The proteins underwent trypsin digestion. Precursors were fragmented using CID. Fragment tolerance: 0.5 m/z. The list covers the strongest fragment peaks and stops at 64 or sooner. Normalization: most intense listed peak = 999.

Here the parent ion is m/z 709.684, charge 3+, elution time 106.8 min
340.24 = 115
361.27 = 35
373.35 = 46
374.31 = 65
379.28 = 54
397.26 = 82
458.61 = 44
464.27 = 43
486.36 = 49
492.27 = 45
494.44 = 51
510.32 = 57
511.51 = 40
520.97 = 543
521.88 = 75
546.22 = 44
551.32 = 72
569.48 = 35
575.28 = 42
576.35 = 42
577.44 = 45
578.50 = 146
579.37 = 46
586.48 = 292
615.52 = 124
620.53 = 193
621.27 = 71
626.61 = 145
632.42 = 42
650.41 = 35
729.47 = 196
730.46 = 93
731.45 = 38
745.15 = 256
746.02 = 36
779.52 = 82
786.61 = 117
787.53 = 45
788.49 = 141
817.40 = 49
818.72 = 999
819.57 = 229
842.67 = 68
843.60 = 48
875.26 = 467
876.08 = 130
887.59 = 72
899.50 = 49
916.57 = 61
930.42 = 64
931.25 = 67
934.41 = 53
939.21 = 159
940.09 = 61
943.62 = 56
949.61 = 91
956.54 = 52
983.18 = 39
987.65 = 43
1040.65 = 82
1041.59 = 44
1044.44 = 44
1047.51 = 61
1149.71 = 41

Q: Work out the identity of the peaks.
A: 361.27 (b3-H2O); 379.28 (b3); 492.27 (b4); 551.32 (y5); 586.48 (y11^2); 626.61 (y17^3); 632.42 (y6-H2O); 650.41 (y6); 745.15 (y14^2); 779.52 (y7); 786.61 (b6); 787.53 (b6+i); 818.72 (y15^2); 875.26 (y16^2); 916.57 (y8); 939.21 (y17^2); 956.54 (b8); 987.65 (y9)

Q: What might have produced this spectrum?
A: YSQIFM(+15.99)IGPSAHEVGVGYR, 99%

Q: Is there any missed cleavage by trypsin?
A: It has none.

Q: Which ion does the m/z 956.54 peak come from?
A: The peak at m/z 956.54 is the ion b8, which here means the first 8 residues (YSQIFMIG), charge 1+.

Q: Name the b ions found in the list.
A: b3, b4, b6 and b8.

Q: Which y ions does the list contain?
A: y5, y6, y7, y8, y9, y11, y14, y15, y16 and y17.